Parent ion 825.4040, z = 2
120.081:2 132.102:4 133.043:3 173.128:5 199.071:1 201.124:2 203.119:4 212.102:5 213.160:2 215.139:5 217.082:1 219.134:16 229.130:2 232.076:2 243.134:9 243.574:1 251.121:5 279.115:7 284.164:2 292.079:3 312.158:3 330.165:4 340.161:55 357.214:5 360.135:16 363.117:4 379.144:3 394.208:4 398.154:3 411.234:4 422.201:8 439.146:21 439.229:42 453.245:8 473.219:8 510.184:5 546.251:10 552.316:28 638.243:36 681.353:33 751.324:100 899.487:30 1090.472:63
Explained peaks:
mz,ion
132.102,y1 +I
219.134,y2 +S
899.487,y8
279.115,b2 +FM
439.146,b3 +C[Carbamidomethyl]
510.184,b4 +A
638.243,b5 +Q
751.324,b6 +L
1090.472,b9 +PNQ
201.124,y2-H2O
330.165,y3-H2O
251.121,a2
199.071,int. ES-H2O
212.102,int. PN
213.160,int. VL
215.139,int. LE-CO
217.082,int. ES
232.076,int. C[Carbamidomethyl]A
243.134,int. LE
292.079,int. MC[Carbamidomethyl]
340.161,int. PNQ
360.135,int. C[Carbamidomethyl]AQ
363.117,int. MC[Carbamidomethyl]A
439.229,int. PNQV
453.245,int. QLPN
473.219,int. C[Carbamidomethyl]AQL
552.316,int. PNQVL
681.353,int. PNQVLE
120.081,imm F
133.043,imm C(cam)
Top hit: FMC[Carbamidomethyl]AQLPNQVLESI
Conf.: confident, 99%
Runners-up: nothing close
Elemental formula: C72H116N18O22S2; Monoisotopic mass: 1648.7953 Da; Precursor mass error: -1.1 ppm; Cleavages seen: 8 of 13; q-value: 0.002; Protein match: EH domain-containing protein 2 (EHD2, Q9NZN4); Taxon: Homo sapiens; Precursor neutral mass: 1648.793 Da; Termini: one end was not made by the enzyme; Stretches of unproven order: F1-M2, P7-Q9, V10-E12

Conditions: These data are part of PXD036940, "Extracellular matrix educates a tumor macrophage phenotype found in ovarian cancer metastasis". The sample was obtained from Homo sapiens. Conditions of this sample: clinical group: ovarian cancer metastasis; extract: ECM enrichment, urea solubilization, trypsin digest. The protein sample was treated with trypsin for digestion. Which instrument? Q Exactive.